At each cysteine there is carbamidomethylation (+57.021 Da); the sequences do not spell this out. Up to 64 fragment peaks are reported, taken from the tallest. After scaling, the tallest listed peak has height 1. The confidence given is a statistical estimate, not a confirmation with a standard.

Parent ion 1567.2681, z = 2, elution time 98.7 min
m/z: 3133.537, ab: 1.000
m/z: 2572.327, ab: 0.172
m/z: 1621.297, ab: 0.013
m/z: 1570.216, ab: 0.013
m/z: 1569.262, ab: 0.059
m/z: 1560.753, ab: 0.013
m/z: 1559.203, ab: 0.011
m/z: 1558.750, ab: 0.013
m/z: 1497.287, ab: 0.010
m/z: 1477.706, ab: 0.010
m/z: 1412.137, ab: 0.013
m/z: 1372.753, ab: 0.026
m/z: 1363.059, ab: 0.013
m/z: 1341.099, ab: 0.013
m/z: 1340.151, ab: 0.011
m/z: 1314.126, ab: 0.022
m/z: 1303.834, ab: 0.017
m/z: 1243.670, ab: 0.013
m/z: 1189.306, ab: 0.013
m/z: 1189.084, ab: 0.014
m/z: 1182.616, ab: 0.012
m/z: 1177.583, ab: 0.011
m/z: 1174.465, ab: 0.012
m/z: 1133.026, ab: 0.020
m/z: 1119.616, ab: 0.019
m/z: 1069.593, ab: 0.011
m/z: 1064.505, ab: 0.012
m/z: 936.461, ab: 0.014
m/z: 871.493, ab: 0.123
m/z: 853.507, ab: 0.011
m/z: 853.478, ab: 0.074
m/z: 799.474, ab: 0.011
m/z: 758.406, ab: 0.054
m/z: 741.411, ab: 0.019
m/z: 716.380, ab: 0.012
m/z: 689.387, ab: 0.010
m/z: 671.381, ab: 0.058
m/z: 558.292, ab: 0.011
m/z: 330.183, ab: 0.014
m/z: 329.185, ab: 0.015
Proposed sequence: MVVLDISLPTGFVPENEDLEMLTNSVDR - 90%
Elemental formula: C136H221N33O47S2
Explained intensity: 71%
Precursor neutral mass: 3132.522 Da
Fragment ions: y9 at 1064.505 | y10 at 1177.583 | b3 at 330.183 | b5 at 558.292 | b6 at 671.381 | b7 at 758.406 | b8 at 871.493 | b10 at 1069.593 | b13 at 1372.753 | b8-18 at 853.478 | prec-17^2 at 1558.750 | prec at 3133.537

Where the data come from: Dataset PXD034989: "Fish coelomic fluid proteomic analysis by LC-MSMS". For digestion, trypsin was used. Acquired on timsTOF Pro.